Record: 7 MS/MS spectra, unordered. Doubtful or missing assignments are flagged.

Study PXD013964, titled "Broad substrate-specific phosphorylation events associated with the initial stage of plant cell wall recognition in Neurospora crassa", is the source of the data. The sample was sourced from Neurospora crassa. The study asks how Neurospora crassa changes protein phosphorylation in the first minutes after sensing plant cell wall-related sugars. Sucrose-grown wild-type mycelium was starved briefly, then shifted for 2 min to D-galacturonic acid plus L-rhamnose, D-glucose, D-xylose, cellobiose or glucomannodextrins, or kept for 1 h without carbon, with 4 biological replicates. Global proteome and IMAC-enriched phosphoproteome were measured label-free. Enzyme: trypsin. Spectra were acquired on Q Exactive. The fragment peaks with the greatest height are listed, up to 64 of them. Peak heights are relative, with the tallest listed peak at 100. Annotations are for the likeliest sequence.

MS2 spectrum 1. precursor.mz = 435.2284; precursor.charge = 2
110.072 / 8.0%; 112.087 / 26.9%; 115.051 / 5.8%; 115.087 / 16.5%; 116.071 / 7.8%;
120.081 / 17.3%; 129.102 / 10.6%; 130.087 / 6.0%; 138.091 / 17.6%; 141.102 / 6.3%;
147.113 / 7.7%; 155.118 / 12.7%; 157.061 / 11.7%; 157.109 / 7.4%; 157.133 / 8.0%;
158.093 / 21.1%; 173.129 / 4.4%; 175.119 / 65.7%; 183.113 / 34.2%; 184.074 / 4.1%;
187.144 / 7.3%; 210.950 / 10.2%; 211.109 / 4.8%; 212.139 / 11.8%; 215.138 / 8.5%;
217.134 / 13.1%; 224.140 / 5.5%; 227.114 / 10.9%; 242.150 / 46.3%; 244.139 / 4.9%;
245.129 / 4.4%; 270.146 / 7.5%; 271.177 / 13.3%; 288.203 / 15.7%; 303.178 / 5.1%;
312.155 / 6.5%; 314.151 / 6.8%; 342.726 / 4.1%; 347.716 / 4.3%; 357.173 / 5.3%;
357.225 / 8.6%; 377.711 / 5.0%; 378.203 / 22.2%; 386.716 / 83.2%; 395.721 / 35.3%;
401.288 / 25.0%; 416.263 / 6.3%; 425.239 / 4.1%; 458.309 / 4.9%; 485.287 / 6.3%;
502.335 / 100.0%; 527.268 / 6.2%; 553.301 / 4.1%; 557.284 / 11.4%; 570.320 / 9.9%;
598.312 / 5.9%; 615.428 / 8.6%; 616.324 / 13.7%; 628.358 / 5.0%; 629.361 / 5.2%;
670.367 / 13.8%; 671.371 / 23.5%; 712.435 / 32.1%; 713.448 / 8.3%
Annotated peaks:
502.34  y4
175.12  y1
112.09  Imm-R-NH3
401.29  y3
158.09  y1-NH3
288.20  y2
271.18  y2-NH3
157.06  b2-H3PO4
270.15  b3-H3PO4
157.11  y1-H2O
342.73  y6-H3PO4²⁺
Candidate: SS(+79.97)ITLIR
How sure: about even, 60%
Other contenders: S(+79.97)SITLIR - less likely, 25%; S(+79.97)SITILR - less likely, 10%

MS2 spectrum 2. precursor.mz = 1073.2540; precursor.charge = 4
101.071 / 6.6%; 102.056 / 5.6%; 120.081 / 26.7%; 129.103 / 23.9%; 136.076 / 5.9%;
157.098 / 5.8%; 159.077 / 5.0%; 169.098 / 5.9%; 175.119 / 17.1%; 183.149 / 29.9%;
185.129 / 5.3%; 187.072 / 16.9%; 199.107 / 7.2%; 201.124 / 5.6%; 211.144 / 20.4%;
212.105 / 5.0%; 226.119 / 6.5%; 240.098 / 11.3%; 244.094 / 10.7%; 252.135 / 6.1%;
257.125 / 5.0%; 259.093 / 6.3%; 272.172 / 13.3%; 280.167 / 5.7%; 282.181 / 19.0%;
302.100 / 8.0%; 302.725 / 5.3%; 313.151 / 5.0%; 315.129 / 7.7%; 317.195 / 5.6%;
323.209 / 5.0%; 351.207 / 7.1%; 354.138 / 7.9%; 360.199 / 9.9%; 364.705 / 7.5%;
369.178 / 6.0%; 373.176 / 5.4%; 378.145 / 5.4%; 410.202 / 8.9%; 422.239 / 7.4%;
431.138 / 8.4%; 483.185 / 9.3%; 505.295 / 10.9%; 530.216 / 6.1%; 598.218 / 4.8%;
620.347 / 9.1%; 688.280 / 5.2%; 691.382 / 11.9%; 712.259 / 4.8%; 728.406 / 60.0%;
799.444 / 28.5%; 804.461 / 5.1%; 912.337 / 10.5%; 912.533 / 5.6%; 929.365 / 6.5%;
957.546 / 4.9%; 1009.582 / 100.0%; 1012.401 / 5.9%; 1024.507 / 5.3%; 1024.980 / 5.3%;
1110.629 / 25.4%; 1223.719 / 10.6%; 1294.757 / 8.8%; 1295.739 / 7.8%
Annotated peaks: none made
Candidate: unassigned

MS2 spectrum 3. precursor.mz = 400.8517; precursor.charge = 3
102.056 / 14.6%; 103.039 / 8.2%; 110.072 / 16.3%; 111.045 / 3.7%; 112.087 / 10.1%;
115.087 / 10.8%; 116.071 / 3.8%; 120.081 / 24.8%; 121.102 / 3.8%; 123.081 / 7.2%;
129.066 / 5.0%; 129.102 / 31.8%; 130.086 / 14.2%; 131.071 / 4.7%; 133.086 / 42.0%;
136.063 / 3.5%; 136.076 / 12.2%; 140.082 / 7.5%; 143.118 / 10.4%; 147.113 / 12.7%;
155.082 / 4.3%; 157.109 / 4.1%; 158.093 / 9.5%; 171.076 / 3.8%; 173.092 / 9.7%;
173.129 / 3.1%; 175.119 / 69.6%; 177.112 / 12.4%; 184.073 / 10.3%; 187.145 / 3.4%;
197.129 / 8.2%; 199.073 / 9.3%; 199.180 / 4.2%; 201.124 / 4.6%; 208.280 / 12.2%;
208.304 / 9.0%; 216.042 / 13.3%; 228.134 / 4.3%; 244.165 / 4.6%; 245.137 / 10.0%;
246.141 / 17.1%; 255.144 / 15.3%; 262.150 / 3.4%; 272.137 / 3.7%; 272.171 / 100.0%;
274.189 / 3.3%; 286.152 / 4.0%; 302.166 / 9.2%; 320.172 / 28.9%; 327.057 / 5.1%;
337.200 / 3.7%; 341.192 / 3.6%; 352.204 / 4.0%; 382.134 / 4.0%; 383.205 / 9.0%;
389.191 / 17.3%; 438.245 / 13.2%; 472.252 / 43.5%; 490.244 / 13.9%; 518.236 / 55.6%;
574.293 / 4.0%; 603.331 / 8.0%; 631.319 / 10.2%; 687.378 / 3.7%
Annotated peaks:
272.17  y2
175.12  y1
518.24  b4-H3PO4
472.25  y4
320.17  b2
389.19  b3-H3PO4
255.14  y2-NH3
102.06  Imm-E
136.08  Imm-Y
631.32  b5-H3PO4
112.09  Imm-R-NH3
158.09  y1-NH3
302.17  b2-H2O
383.21  y3-H2O
157.11  y1-H2O
Candidate: RYS(+79.97)ELAEPR
How sure: highly likely, 95%
Calculated monoisotopic mass: 1199.5336 Da; Precursor error: -0.3 ppm; Explained intensity: 49%; Protein's organism: Neurospora crassa; Order not shown by the fragments: R1-Y2, S3-L5, A6-E7

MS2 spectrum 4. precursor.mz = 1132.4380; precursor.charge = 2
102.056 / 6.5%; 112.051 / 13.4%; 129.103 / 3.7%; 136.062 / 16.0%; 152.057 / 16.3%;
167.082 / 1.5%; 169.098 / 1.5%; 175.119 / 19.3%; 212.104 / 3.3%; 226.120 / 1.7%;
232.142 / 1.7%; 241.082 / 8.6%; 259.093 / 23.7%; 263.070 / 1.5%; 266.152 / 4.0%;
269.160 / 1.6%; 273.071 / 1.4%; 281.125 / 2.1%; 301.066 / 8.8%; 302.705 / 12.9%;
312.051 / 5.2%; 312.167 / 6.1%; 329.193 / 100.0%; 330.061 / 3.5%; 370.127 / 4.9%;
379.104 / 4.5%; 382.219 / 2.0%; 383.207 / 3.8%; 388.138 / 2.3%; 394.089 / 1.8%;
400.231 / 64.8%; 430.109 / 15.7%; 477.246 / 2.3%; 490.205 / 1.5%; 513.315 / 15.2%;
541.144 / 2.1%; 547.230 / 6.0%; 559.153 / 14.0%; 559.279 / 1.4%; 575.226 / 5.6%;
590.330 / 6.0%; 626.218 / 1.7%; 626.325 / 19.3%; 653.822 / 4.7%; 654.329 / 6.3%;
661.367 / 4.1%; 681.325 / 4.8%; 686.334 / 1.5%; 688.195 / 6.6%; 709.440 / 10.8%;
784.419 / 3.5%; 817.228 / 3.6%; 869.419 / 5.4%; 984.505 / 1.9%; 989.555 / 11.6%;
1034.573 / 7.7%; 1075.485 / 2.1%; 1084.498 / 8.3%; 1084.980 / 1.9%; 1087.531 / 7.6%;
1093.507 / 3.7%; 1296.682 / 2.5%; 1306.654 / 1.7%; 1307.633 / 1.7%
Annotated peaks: none made
Candidate: no confident match

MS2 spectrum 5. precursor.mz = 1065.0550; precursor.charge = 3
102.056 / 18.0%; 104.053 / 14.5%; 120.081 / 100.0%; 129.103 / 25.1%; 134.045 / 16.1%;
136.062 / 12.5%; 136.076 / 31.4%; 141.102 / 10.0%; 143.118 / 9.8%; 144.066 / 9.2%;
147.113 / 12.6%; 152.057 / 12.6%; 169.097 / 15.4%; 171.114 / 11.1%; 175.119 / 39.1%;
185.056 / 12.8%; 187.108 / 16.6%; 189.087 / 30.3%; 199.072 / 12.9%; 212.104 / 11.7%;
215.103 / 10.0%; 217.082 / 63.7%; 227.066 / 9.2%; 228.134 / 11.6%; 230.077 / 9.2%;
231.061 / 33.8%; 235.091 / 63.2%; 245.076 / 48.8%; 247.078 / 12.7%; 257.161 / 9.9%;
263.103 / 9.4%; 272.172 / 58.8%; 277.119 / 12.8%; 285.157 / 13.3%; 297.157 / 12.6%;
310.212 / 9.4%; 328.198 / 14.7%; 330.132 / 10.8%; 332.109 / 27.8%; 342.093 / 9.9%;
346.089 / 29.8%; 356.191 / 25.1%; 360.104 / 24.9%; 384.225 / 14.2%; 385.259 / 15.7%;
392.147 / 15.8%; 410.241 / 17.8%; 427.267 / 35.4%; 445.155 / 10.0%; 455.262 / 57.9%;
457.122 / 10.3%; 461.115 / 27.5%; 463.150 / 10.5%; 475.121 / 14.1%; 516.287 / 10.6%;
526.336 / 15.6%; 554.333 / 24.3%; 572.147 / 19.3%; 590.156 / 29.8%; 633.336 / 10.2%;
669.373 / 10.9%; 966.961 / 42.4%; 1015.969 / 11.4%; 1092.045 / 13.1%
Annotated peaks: none made
Candidate: no confident match

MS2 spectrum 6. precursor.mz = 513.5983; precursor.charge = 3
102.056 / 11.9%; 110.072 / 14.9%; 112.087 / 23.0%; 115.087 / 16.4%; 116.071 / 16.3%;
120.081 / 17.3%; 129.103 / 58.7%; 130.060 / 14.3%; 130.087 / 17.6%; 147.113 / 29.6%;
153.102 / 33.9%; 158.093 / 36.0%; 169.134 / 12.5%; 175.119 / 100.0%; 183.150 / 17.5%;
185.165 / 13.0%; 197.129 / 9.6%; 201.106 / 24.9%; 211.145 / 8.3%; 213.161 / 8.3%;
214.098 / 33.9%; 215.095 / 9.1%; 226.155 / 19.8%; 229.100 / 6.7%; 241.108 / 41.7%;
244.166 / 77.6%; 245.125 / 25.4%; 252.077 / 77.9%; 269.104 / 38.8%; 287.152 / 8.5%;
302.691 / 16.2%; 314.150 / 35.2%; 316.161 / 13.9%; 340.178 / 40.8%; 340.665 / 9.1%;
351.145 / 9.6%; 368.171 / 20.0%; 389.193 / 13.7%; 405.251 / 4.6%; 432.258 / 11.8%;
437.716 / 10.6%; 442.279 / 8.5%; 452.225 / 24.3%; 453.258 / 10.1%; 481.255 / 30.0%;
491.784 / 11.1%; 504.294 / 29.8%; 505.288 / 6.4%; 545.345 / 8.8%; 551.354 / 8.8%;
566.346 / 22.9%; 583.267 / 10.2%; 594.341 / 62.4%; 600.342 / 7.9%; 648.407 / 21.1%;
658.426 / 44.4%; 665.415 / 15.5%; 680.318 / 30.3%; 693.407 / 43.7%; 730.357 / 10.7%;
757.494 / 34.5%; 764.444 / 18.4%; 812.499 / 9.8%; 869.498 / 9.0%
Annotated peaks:
244.17  y2
129.10  y1-H2O
147.11  y1
112.09  Imm-R-NH3
648.41  y6
226.16  y2-H2O
130.09  y1-NH3
183.15  a2
583.27  b10-NH3²⁺
551.35  y5
211.15  b2
Candidate: IPMPRDT(+79.97)PPPIPK
How sure: more likely than not, 75%

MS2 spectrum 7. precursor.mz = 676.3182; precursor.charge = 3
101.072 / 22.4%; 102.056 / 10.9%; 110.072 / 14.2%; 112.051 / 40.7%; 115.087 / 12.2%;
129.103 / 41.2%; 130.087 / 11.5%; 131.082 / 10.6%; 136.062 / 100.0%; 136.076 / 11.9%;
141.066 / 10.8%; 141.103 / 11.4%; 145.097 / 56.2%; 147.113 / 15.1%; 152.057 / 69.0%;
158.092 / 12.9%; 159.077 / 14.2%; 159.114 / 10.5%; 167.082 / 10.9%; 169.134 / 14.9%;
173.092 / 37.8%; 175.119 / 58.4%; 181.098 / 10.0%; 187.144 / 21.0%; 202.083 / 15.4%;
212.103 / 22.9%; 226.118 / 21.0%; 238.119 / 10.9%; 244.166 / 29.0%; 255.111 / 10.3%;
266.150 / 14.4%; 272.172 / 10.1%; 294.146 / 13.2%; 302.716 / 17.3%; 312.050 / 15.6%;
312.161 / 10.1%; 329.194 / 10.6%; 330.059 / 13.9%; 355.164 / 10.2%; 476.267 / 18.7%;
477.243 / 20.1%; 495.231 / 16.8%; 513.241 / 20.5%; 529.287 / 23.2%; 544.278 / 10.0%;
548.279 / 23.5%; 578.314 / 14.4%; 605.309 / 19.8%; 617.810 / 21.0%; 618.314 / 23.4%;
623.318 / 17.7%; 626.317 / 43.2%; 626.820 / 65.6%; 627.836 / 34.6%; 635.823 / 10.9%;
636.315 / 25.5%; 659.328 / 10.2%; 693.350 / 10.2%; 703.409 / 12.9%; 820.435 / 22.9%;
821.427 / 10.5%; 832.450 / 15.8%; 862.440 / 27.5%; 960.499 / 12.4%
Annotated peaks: none made
Candidate: unidentified